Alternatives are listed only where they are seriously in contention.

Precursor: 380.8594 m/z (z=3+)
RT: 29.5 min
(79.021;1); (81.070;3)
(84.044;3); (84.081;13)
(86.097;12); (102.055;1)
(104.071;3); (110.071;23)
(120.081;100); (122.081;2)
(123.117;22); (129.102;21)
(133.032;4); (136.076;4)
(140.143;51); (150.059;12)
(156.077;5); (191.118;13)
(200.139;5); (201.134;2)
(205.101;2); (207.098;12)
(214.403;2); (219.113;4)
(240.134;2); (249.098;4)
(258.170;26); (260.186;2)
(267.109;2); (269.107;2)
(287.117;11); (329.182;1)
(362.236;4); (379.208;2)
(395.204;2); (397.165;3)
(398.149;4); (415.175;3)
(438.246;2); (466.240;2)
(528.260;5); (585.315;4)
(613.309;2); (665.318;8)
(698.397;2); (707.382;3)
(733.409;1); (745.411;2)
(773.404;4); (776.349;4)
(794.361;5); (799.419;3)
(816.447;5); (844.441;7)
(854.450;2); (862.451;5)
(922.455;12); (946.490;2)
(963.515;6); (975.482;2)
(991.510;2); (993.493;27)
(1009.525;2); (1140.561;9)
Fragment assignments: 150.059 y1 +M; 287.117 y2 +H; 415.175 y3 +Q; 528.260 y4 +L; 665.318 y5 +H; 794.361 y6 +E; 922.455 y7 +K; 993.493 y8 +A; 219.113 b2 +FA; 613.309 b5 +KEH; 854.450 b7 +LQ; 991.510 b8 +H; 269.107 y2-H2O; 397.165 y3-H2O; 398.149 y3-NH3; 776.349 y6-H2O; 975.482 y8-H2O; 191.118 a2; 585.315 a5; 963.515 a8; 1140.561 parent; 200.139 internal AK; 249.098 internal EH-H2O; 267.109 internal EH; 329.182 internal AKE; 379.208 internal HLQ; 395.204 internal KEH; 466.240 internal AKEH; 84.044 imm(E-H2O); 84.081 imm(K-NH3); 86.097 imm(L/I); 102.055 imm(E); 110.071 imm(H); 120.081 imm(F)
Candidate: FAKEHLQHM
Match confidence: 99%
Lower-ranked matches: nothing close
Elemental formula: C51H77N15O13S
Calculated monoisotopic mass: 1139.5546 Da
Error: +1.6 ppm
Share of listed intensity explained: 60%
From protein: Succinate dehydrogenase assembly factor 2, mitochondrial (SDHAF2, Q9NX18)
Species: Homo sapiens
Residues whose order the peaks leave open: none

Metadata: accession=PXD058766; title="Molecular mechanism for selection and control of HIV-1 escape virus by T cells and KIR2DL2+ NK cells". Species in the dataset: Homo sapiens and Human immunodeficiency virus 1. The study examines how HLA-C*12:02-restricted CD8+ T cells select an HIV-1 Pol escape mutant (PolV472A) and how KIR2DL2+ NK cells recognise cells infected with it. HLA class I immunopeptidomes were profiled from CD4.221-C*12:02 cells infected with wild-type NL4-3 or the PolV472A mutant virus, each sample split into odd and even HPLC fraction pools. Conditions of this sample: strain: CD4.221-C*12:02; material: B lymphoblastoid cells; treatment: HIV-1 NL4-3 PolV472A infection; genotype: virus Pol V472A mutant; time: 3 days post infection; extract: HLA class I peptides (W6/32 immunoprecipitation); fraction: odd fraction pool. No digest: the peptides were measured without adding a protease. Mass spectrometer: Q Exactive HF.